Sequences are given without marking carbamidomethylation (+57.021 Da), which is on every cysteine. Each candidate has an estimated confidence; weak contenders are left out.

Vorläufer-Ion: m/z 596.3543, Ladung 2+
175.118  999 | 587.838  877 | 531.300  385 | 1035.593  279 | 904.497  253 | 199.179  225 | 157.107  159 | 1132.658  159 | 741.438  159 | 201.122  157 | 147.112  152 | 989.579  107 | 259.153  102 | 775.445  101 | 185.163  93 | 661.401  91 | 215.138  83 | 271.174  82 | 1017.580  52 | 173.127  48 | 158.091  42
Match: RFINPIYIR (prob. 99%)
Modified residues: none; Elemental formula: C57H90N16O12; Monoisotopic mass: 1190.6924 Da; Precursor mass error: +1.4 ppm; Bond coverage: 6 of 8; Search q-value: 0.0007; Precursor neutral mass: 1190.694 Da; Order taken from the database: F2-I3, P5-I6
Peak assignments:
y1 +R 175.118
y5 661.401
y6 +N 775.445
y8 +FI 1035.593
b4 531.300
b6 +PI 741.438
b7 +Y 904.497
b8 +I 1017.580
y1-H2O 157.107
y1-NH3 158.091
y2-NH3 271.174
prec-NH3++ 587.838

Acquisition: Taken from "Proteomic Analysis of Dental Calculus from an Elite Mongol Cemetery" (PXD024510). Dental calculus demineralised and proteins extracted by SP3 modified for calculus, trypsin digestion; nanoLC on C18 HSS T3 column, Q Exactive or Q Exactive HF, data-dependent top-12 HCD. The sample: organism: Homo sapiens; material: dental calculus (archaeological); extract: SP3 protein extraction, trypsin digest. The digest was prepared with trypsin.